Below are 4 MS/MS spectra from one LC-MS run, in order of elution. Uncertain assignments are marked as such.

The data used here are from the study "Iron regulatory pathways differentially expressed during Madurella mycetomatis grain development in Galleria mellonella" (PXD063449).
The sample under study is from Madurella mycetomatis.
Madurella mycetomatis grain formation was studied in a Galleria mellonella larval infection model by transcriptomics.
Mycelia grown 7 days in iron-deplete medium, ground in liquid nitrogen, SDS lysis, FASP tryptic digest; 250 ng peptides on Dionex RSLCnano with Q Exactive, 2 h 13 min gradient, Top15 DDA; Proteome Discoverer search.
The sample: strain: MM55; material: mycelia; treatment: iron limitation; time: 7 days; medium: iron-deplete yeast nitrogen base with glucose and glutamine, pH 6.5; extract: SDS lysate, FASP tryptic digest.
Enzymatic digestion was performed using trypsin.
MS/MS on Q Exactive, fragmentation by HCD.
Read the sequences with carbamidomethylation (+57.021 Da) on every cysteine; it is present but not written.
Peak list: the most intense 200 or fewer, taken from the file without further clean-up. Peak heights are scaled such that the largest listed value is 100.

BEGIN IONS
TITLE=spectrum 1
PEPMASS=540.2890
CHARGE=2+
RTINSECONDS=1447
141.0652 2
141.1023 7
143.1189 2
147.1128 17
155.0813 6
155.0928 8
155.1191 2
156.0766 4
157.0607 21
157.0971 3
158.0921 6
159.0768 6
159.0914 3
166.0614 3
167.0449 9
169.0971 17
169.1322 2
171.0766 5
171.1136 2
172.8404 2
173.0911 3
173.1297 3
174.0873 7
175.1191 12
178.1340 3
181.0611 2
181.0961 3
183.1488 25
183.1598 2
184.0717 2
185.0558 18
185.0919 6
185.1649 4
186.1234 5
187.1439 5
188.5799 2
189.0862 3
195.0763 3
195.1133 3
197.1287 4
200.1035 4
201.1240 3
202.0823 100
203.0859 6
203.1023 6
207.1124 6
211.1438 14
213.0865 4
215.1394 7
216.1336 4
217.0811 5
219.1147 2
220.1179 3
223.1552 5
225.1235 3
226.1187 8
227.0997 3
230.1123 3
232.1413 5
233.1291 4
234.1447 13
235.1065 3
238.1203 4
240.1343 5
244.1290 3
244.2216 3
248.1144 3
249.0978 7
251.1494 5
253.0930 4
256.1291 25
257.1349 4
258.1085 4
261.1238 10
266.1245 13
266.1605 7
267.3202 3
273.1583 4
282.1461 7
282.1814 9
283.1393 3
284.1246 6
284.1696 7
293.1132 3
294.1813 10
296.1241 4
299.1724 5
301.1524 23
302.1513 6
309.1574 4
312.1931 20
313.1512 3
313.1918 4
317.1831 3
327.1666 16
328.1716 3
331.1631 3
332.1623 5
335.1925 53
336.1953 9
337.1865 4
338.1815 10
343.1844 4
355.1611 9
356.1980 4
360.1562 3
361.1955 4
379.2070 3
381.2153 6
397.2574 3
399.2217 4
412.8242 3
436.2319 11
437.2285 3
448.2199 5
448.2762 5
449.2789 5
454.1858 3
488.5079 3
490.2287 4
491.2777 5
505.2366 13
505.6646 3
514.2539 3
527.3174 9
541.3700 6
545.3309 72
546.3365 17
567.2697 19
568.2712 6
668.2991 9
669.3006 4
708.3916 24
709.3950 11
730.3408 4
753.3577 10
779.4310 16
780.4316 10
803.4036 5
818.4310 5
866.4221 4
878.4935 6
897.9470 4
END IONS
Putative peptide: SNVAYPITSK
How sure: confident
Intensity explained: 52%
Bonds covered: 8 of 9
Termini: one end was not made by the enzyme
Fragment annotation: 202.0823 = b2, 545.3309 = y5, 335.1925 = y3, 183.1488 = internal-PI-CO, 708.3916 = y6, 301.1524 = b3, 312.1931 = internal-PIT, 185.0558 = b2-NH3, 546.3365 = y5 isotope, 147.1128 = y1, 779.4310 = y7, 211.1438 = internal-PI, 234.1447 = y2, 709.3950 = y6 isotope, 294.1813 = internal-PIT-H2O, 780.4316 = y7 isotope, 261.1238 = internal-YP, 355.1611 = b4-NH3, 527.3174 = y5-H2O, 336.1953 = y3 isotope, 174.0873 = a2, 215.1394 = internal-IT, 284.1246 = b3-NH3, 381.2153 = y7-H2O 2+, 207.1124 = internal-AY-CO, 878.4935 = y8, 203.0859 = b2 isotope, 171.0766 = internal-TS-H2O, 448.2199 = internal-NVAY, 187.1439 = internal-IT-CO, 332.1623 = internal-AYP, 448.2762 = y4, 216.1336 = y2-H2O, 399.2217 = internal-PITS, 233.1291 = internal-YP-CO, 273.1583 = a3, 197.1287 = internal-IT-H2O, 283.1393 = b3-H2O, 189.0862 = internal-TS, 235.1065 = internal-AY, 317.1831 = y3-H2O, 143.1189 = internal-VA-CO, 184.0717 = b2-H2O, 171.1136 = internal-VA

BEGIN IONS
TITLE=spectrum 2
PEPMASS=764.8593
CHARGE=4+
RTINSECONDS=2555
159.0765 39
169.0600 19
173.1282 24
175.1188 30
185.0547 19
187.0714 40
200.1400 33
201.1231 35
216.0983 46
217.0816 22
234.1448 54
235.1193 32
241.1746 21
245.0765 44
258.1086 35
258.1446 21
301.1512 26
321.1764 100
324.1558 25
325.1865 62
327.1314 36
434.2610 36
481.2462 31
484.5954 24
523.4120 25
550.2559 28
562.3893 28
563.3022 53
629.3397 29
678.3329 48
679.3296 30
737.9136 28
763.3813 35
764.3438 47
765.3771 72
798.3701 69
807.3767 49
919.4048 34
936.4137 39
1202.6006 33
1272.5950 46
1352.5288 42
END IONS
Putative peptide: EGALQTNIDGDKPHILGDEDEEDELSSK via the M+2 peak
How sure: fairly confident
Intensity explained: 51%
Bonds covered: 10 of 27
Fragment annotation: 321.1764 = y3, 234.1448 = y2, 563.3022 = y5, 807.3767 = y7, 678.3329 = y6, 216.0983 = internal-TN, 245.0765 = internal-DE, 1352.5288 = y12, 187.0714 = b2, 936.4137 = y8, 159.0765 = a2, 434.2610 = y4, 201.1231 = internal-LS, 258.1086 = b3, 235.1193 = internal-PH, 481.2462 = b5-H2O, 301.1512 = internal-GDK, 173.1282 = internal-LS-CO, 217.0816 = internal-DE-CO, 169.0600 = b2-H2O

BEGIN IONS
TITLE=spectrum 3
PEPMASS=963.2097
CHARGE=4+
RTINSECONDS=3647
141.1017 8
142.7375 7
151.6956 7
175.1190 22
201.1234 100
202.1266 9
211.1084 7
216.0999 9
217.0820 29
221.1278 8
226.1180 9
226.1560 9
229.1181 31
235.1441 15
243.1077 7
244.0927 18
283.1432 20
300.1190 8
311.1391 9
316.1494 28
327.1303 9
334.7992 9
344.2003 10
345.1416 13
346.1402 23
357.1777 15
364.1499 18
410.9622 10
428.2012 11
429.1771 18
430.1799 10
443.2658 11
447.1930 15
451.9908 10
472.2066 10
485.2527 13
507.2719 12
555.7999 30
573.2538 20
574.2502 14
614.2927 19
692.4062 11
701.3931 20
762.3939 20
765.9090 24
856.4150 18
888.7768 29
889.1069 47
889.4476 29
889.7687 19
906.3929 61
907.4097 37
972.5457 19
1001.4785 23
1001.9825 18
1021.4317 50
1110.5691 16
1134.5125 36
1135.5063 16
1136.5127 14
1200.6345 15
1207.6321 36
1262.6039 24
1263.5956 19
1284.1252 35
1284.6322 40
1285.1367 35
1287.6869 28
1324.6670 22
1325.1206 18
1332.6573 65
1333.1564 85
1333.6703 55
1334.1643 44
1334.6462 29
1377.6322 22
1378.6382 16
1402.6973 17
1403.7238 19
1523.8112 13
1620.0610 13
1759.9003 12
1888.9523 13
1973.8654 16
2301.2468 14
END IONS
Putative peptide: DLQDTFYVSDPPKVNRPGPASADDKLDYEEYFR via the M+2 peak
How sure: fairly confident
Intensity explained: 56%
Bonds covered: 14 of 32
Fragment annotation: 201.1234 = a2, 1333.1564 = y23 2+ isotope, 1332.6573 = y23 2+, 906.3929 = y6, 1021.4317 = y7, 889.1069 = y23 3+ isotope, 1284.6322 = y22 2+ isotope, 1134.5125 = y8, 1284.1252 = y22 2+, 1285.1367 = y22 2+ 2nd isotope, 229.1181 = b2, 889.4476 = y23 3+ 2nd isotope, 217.0820 = internal-DT, 888.7768 = y23 3+, 1262.6039 = y9, 346.1402 = internal-DTF-H2O, 175.1190 = y1, 1377.6322 = y10, 573.2538 = b5, 283.1432 = internal-FY-CO, 614.2927 = y4, 856.4150 = y22 3+, 244.0927 = internal-QD, 364.1499 = internal-DTF, 1378.6382 = y10 isotope, 1135.5063 = y8 isotope, 357.1777 = b3, 1136.5127 = y8 2nd isotope, 345.1416 = internal-QDT, 485.2527 = y3, 472.2066 = b4, 226.1560 = internal-PK, 216.0999 = internal-QD-CO, 327.1303 = internal-QDT-H2O, 202.1266 = a2 isotope, 311.1391 = internal-FY, 226.1180 = internal-GPA, 300.1190 = internal-SDP, 211.1084 = b2-H2O

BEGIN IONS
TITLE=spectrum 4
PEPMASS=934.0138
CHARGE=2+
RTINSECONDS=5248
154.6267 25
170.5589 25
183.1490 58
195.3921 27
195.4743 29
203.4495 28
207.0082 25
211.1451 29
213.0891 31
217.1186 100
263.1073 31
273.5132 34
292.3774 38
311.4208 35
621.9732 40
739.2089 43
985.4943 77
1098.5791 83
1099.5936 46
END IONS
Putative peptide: KEWADLEIIPIIQTPT
How sure: tentative
Fragment annotation: 217.1186 = y2, 1098.5791 = b9, 985.4943 = b8